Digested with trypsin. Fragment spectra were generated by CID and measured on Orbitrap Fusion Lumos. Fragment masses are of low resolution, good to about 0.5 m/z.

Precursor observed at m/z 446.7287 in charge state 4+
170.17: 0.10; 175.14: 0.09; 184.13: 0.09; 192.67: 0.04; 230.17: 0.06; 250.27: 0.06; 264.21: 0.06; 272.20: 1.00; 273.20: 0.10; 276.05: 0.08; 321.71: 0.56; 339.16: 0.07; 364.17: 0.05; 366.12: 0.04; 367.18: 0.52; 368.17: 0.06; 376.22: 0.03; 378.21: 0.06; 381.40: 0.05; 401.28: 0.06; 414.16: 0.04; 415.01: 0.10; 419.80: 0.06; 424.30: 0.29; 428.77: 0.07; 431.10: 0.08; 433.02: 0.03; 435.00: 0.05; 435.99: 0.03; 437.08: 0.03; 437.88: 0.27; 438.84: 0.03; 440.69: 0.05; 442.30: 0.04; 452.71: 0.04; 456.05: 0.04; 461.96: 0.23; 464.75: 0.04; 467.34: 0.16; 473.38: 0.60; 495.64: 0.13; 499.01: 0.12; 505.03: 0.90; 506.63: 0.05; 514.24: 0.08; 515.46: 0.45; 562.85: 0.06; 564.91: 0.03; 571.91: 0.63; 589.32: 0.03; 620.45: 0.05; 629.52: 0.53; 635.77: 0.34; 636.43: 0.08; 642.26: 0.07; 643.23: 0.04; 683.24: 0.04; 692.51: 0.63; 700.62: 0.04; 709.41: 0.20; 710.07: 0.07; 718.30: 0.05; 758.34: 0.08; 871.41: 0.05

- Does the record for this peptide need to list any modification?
  Yes. On the peptide: a TMT 6/10/11-plex tag on the N-terminus and carbamidomethylation on C2.

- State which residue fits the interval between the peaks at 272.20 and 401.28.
  A residue mass of 129.04, that of glutamate (E), matches the observed gap of 129.08.

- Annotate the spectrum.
  y1 175.14
y2 272.20
y3 401.28
y4 514.24
y7^2 464.75
y8^2 515.46
y9^2 571.91
y10^2 629.52
y11^2 709.41
y11^3 473.38
b1 367.18
b1^2 184.13
b3 642.26
b3^2 321.71
b8^2 635.77
b8^3 424.30
b9^2 692.51
b9^3 461.96
b10^3 505.03
a1 339.16
b1+i 368.17

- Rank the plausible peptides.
  [TMT6plex]-HC[Carbamidomethyl]DLTREELEPR (very strong, 99%)